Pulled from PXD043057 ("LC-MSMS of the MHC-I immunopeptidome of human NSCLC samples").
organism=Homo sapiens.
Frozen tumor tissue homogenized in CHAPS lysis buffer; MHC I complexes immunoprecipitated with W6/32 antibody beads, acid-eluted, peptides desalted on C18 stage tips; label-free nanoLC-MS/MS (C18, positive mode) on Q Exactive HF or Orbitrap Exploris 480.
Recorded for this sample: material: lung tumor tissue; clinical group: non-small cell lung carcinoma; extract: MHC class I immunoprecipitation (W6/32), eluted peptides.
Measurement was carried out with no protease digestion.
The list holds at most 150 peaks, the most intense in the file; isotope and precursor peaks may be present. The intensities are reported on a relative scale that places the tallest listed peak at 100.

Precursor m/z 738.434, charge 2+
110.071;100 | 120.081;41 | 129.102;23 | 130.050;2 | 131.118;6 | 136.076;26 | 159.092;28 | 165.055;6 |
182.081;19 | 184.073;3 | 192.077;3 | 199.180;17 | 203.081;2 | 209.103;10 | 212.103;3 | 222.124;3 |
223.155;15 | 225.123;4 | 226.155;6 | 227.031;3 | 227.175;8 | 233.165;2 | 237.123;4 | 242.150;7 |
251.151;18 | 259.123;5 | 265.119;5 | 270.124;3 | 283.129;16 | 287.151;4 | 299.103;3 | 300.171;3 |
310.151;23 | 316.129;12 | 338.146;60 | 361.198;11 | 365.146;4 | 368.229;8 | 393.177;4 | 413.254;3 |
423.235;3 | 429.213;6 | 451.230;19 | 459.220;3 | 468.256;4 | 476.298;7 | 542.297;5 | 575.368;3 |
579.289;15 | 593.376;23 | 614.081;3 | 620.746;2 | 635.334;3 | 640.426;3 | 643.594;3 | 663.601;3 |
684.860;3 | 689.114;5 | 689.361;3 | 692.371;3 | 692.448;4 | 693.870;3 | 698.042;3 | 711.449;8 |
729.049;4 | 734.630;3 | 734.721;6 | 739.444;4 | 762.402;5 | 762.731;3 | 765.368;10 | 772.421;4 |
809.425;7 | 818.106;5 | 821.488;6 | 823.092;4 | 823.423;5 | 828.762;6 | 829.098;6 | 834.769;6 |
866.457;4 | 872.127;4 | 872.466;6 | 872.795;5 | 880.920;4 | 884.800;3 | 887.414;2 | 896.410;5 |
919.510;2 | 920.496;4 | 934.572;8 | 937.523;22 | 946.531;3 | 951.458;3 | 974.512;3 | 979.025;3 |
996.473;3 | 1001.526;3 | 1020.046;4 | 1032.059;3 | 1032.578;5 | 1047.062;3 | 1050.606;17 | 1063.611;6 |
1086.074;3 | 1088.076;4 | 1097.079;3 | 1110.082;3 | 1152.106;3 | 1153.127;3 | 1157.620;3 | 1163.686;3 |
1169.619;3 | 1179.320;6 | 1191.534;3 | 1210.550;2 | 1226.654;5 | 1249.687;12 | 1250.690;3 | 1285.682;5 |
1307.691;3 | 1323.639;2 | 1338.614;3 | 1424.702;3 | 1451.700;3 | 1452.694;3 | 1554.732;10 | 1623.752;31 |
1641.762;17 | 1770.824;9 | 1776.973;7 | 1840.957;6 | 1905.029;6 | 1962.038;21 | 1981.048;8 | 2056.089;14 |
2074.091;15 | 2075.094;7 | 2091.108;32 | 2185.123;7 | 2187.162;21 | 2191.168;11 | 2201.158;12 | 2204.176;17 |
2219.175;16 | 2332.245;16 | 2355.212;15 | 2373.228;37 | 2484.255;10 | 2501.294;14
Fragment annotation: 368.23 y3; 593.38 y5; 692.45 y6; 821.49 y7; 934.57 y8; 1063.61 y9; 1249.69 y10; 227.18 b2; 413.25 b3; 542.30 b4; 199.18 a2; 110.07 imm(H); 159.09 imm(W); 1250.69 y10+i
Suggested sequence: IIWEIEVPKHLV
Confidence: 99%
Also possible: none close
Modifications: none
Monoisotopic mass: 1474.8548 Da
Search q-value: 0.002
Protein's organism: Homo sapiens
Neutral mass: 1474.853 Da